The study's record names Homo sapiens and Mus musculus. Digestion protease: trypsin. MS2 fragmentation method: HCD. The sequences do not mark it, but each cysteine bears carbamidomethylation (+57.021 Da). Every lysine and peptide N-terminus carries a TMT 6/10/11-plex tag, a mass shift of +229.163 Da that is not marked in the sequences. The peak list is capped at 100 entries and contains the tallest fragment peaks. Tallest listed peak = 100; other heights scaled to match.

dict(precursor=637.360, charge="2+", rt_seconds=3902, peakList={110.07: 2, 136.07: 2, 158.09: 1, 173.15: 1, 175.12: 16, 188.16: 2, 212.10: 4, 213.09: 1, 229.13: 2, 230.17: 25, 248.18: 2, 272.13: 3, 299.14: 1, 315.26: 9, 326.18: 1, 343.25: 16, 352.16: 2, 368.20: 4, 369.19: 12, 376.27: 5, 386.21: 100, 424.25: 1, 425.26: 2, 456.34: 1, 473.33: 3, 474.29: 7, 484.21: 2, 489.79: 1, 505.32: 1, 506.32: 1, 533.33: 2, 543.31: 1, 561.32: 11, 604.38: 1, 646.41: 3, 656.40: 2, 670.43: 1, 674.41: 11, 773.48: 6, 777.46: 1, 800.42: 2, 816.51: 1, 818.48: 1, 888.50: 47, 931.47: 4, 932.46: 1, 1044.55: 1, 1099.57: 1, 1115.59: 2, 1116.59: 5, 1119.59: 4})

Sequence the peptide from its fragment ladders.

The precursor sits at m/z 637.360 with charge 2+, so the neutral mass is 1272.705 Da.

y series from the C-terminal end, starting value H2O + H+ (19.018):
y1 175.12: +156.10 = R
y3 386.21: +211.09 = a mass that would fit N + P
y? 800.42: +414.21 = a gap, not read here
y? 931.47: +131.05 = M
End of the y ladder to MH+: 342.24 = L/I with the terminal +229.16

b ladder, starting at 1.007 for a proton, read from the N-terminus:
b1 343.25: +342.24 = L/I with the terminal +229.16
b2 474.29: +131.04 = M
b3 561.32: +87.03 = S
b4 674.41: +113.09 = L/I
b5 773.48: +99.07 = V
b6 888.50: +115.02 = D
Step from the final b ion to the whole peptide (MH+ - H2O): 367.20 = a gap, not read here

Putting the steps together: LMSLVD<gap 211.09>R. This is not a full sequence. Leu and Ile weigh the same, so both are written L.

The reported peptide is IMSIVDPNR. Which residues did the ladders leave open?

211.09 Da is PN, whose residues add up to 211.096.
Total: 1272.706 Da calculated, 1272.705 Da from the precursor.

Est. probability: 0.99
Matched peaks:
158.09  y1-17
175.12  y1
212.10  internal PN
213.09  internal DP
230.17  cleaved tag
272.13  y2-17
315.26  a1
343.25  b1
368.20  y3-18
369.19  y3-17
386.21  y3
474.29  b2
484.21  y4-17
533.33  a3
543.31  b3-18
561.32  b3
646.41  a4
656.40  b4-18
674.41  b4
773.48  b5
800.42  y7
888.50  b6
931.47  y8